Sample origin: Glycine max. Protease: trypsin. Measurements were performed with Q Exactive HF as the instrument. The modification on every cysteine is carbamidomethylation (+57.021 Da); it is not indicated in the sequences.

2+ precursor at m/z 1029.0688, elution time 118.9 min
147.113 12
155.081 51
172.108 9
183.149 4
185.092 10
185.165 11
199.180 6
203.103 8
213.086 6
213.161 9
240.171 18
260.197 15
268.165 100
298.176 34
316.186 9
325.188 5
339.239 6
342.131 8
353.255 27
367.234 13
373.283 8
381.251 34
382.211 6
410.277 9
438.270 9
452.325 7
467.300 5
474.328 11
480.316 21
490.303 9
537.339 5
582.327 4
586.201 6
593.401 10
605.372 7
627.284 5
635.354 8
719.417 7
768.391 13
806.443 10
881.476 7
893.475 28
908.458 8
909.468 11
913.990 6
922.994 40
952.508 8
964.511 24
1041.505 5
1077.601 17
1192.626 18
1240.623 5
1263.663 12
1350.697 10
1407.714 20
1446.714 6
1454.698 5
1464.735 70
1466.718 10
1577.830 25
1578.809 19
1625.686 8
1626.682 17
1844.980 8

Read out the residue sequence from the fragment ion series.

Precursor m/z = 1029.0688, charge = 2+, neutral mass = 2056.123 Da.

y series from the C-terminal end, starting value H2O + H+ (19.018):
y1 147.113: +128.095 = K
y2 260.197: +113.084 = L/I
y3 373.283: +113.086 = L/I
y4 474.328: +101.045 = T
y5 605.372: +131.044 = M
y6 719.417: +114.045 = N
y7 806.443: +87.026 = S
y8 893.475: +87.032 = S
y9 964.511: +71.036 = A
y10 1077.601: +113.090 = L/I
y11 1192.626: +115.025 = D
y12 1263.663: +71.037 = A
y13 1350.697: +87.034 = S
y14 1407.714: +57.017 = G
y15 1464.735: +57.021 = G
y16 1577.830: +113.095 = L/I
y 1844.980: +267.150 = unidentified residues
Between the last y ion and the whole peptide (MH+): 212.15 = a mass that would fit L/I + V

Here is the b series, read from the N-terminus and starting from a proton (1.007):
b2 213.161: +212.154 = a mass that would fit L/I + V
b4 367.234: +154.073 = a mass that would fit G + P
b5 480.316: +113.082 = L/I
b6 593.401: +113.085 = L/I

Result: [gap 212.154][gap 154.073]LLGGSADLASSNMTLLK, incomplete where a mass is shown. Mass does not tell L from I, so L stands for either.

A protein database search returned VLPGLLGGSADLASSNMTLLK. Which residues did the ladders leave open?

- VL: calculated 212.152, observed 212.154
- PG: calculated 154.074, observed 154.073
Its calculated mass is 2056.124 Da, and the precursor gives 2056.123.

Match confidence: 99%
Peak assignments: internal LPG = 268.17; y15+ = 1464.74; internal PG = 155.08; y19++ = 922.99; internal LPGL = 381.25; y8+ = 893.48; y16+ = 1577.83; y9+ = 964.51; b5+ = 480.32; y14+ = 1407.71; y11+ = 1192.63; y10+ = 1077.60; y2+ = 260.20; b4+ = 367.23; y12+ = 1263.66; y1+ = 147.11; y4+ = 474.33; a2+ = 185.17; y13+ = 1350.70; y7+ = 806.44; b6+ = 593.40; b2+ = 213.16; internal PGLLG = 438.27; y3+ = 373.28; y19+ = 1844.98; a5+ = 452.33; y6+ = 719.42; y5+ = 605.37; y19-H2O++ = 913.99; y15-H2O+ = 1446.71; a4+ = 339.24